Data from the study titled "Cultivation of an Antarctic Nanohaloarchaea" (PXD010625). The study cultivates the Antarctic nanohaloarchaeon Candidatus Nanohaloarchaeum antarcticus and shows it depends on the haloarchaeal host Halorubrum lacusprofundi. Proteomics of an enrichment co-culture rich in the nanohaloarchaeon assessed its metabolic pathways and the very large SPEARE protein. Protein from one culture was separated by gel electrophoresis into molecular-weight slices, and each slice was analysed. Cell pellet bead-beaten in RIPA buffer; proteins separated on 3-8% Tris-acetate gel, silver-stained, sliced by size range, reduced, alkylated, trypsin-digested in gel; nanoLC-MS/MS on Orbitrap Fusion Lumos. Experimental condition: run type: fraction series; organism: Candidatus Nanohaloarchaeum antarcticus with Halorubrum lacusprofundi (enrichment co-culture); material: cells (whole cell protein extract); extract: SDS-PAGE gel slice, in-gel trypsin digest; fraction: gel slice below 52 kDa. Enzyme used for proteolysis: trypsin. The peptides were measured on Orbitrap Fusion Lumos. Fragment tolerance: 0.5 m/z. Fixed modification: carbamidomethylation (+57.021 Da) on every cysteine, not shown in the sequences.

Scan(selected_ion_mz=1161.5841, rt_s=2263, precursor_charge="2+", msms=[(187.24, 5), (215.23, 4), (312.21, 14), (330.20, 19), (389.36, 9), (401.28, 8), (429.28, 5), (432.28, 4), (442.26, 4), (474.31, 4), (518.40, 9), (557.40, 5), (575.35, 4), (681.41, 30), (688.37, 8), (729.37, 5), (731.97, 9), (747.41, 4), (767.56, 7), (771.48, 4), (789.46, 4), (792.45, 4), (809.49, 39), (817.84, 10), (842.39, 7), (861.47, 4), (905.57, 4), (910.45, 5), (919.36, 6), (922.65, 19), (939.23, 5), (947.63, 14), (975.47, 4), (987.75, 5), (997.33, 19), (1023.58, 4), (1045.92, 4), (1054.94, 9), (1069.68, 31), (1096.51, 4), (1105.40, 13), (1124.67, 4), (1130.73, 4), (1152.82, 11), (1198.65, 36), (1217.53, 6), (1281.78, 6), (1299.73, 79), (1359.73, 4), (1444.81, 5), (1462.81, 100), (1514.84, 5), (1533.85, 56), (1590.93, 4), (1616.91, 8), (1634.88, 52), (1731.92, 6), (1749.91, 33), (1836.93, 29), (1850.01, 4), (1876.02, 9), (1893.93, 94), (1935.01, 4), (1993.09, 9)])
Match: ITDVGSDTAYTEFIKYELTR
Probability correct: 0.99
Chemical formula: C104H160N24O36
Calculated mass: 2321.1427 Da
Share of listed intensity explained: 90%
Cleavages seen: 17 of 19
Stretches of unproven order: L18-R20
Peak assignments: 389.36 (y3+), 518.40 (y4+), 681.41 (y5+), 809.49 (y6+), 922.65 (y7+), 1069.68 (y8+), 1198.65 (y9+), 1299.73 (y10+), 1462.81 (y11+), 731.97 (y11++), 1533.85 (y12+), 767.56 (y12++), 1634.88 (y13+), 817.84 (y13++), 1749.91 (y14+), 1836.93 (y15+), 1893.93 (y16+), 947.63 (y16++), 1993.09 (y17+), 997.33 (y17++), 1054.94 (y18++), 1105.40 (y19++), 215.23 (b2+), 330.20 (b3+), 429.28 (b4+), 688.37 (b7+), 789.46 (b8+), 1023.58 (b10+), 1124.67 (b11+), 792.45 (y6-NH3+), 905.57 (y7-NH3+), 1281.78 (y10-H2O+), 1444.81 (y11-H2O+), 1616.91 (y13-H2O+), 1731.92 (y14-H2O+), 1876.02 (y16-H2O+), 312.21 (b3-H2O+), 771.48 (b8-H2O+), 842.39 (b9-H2O+), 187.24 (a2+), 401.28 (a4+), 1096.51 (a11+), 1152.82 (precursor-H2O++)